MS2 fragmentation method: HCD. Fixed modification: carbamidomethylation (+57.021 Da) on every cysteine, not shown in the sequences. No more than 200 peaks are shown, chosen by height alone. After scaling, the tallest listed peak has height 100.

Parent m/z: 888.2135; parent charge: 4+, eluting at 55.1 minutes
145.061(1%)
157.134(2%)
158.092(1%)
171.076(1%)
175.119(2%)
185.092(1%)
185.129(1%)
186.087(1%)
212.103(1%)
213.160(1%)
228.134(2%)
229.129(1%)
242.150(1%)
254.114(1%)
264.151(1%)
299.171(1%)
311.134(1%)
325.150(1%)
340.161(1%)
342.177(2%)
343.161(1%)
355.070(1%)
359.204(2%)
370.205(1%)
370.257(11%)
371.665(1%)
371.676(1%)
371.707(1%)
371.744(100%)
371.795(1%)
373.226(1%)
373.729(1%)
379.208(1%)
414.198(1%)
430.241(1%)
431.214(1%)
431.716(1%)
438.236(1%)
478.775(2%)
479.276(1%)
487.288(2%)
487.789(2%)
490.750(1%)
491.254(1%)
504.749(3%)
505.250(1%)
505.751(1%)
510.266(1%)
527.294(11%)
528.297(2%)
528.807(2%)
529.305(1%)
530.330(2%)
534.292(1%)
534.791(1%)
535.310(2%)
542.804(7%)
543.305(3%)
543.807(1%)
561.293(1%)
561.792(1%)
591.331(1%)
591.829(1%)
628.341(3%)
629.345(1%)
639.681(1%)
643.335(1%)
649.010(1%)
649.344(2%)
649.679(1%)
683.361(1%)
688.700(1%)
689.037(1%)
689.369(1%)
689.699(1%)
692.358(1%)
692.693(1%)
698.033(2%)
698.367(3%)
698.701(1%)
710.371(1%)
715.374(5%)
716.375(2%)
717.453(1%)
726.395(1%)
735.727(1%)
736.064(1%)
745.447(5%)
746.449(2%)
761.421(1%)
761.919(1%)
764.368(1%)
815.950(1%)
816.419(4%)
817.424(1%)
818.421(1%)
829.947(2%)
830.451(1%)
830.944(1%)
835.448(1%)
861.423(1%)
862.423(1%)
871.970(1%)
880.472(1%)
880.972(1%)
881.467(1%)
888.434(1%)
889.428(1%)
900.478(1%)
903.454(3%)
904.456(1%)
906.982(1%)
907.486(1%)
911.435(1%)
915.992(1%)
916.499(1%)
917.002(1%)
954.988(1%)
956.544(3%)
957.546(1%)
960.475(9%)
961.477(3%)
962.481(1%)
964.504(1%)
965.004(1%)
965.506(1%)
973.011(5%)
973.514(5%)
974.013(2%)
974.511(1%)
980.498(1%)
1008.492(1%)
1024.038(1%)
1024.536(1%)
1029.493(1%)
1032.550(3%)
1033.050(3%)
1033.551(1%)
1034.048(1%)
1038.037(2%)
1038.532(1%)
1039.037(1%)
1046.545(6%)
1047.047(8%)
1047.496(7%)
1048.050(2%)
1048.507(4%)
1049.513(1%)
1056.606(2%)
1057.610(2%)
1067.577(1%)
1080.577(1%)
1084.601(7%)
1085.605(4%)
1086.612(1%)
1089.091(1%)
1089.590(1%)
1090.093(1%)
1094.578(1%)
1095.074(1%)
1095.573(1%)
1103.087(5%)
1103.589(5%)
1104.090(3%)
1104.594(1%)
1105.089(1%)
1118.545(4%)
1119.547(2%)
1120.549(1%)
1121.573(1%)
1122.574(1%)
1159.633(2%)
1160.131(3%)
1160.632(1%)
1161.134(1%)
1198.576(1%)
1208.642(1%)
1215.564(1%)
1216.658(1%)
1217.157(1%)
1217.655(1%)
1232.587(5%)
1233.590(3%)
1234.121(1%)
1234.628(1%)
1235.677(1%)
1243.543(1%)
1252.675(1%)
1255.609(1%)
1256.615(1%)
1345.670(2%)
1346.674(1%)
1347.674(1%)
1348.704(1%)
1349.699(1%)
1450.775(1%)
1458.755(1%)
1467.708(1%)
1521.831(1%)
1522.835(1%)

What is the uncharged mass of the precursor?
Multiplying (m/z − 1.00728) by 4 gives a neutral mass of 3548.825 Da.

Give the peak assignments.
175.12 y1 | 359.20 y3 | 430.24 y4 | 527.29 y5 | 264.15 y5++ | 628.34 y6 | 715.37 y7 | 816.42 y8 | 903.45 y9 | 960.48 y10 | 1118.55 y12 | 1232.59 y13 | 1345.67 y14 | 1458.76 y15 | 185.13 b2 | 242.15 b3 | 379.21 b4 | 535.31 b5 | 745.45 b7 | 373.23 b7++ | 956.54 b9 | 478.78 b9++ | 1084.60 b10 | 542.80 b10++ | 591.33 b11++ | 1521.83 b15 | 761.42 b15++ | 829.95 b16++ | 880.47 b17++ | 915.99 b18++ | 973.01 b19++ | 649.01 b19+++ | 1046.55 b20++ | 698.03 b20+++ | 1103.09 b21++ | 735.73 b21+++ | 1159.63 b22++ | 1216.66 b23++ | 158.09 y1-NH3 | 342.18 y3-NH3 | 510.27 y5-NH3 | 1029.49 y11-H2O | 1215.56 y13-NH3 | 1067.58 b10-NH3 | 534.29 b10-NH3++ | 906.98 b18-H2O++ | 964.50 b19-NH3++ | 1038.04 b20-NH3++ | 1094.58 b21-NH3++ | 157.13 a2 | 717.45 a7 | 1056.61 a10 | 145.06 int. SG | 185.09 int. PS | 186.09 int. AN | 212.10 int. PN | 228.13 int. LN | 299.17 int. LNA | 340.16 int. PNQ | 438.24 int. PPTAA | 373.73 b7++ isotope | 479.28 b9++ isotope | 528.30 y5 isotope | 529.31 y5 2nd isotope | 534.79 b10-NH3++ isotope | 543.31 b10++ isotope | 543.81 b10++ 2nd isotope | 591.83 b11++ isotope | 629.35 y6 isotope | 649.34 b19+++ isotope | 649.68 b19+++ 2nd isotope | 698.37 b20+++ isotope | 698.70 b20+++ 2nd isotope | 716.38 y7 isotope | 736.06 b21+++ isotope | 746.45 b7 isotope | 761.92 b15++ isotope | 817.42 y8 isotope | 818.42 y8 2nd isotope | 830.45 b16++ isotope | 880.97 b17++ isotope | 881.47 b17++ 2nd isotope | 904.46 y9 isotope | 907.49 b18-H2O++ isotope | 916.50 b18++ isotope | 917.00 b18++ 2nd isotope | 957.55 b9 isotope | 961.48 y10 isotope | 962.48 y10 2nd isotope | 965.00 b19-NH3++ isotope | 965.51 b19-NH3++ 2nd isotope | 973.51 b19++ isotope | 974.01 b19++ 2nd isotope | 974.51 b19++ 3rd isotope | 1038.53 b20-NH3++ isotope | 1039.04 b20-NH3++ 2nd isotope | 1047.05 b20++ isotope | 1057.61 a10 isotope | 1085.61 b10 isotope | 1086.61 b10 2nd isotope | 1095.07 b21-NH3++ isotope | 1095.57 b21-NH3++ 2nd isotope | 1103.59 b21++ isotope | 1104.09 b21++ 2nd isotope | 1104.59 b21++ 3rd isotope | 1119.55 y12 isotope | 1120.55 y12 2nd isotope | 1160.13 b22++ isotope | 1160.63 b22++ 2nd isotope | 1161.13 b22++ 3rd isotope | 1217.16 b23++ isotope | 1217.66 b23++ 2nd isotope | 1233.59 y13 isotope | 1346.67 y14 isotope | 1347.67 y14 2nd isotope | 1522.84 b15 isotope

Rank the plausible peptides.
ALGHRPIPNQPPTAAHTANFLLNASGSTSTPAPSR
Match confidence: 99%

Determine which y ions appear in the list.
y1, y3, y4, y5, y6, y7, y8, y9, y10, y12, y13, y14 and y15.

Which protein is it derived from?
ATP-citrate synthase (ACLY, P53396), residues 418 to 452.

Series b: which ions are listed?
b2, b3, b4, b5, b7, b9, b10, b11, b15, b16, b17, b18, b19, b20, b21, b22 and b23.

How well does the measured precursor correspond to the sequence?
Theoretical m/z = 888.2132, thus error = +0.3 ppm.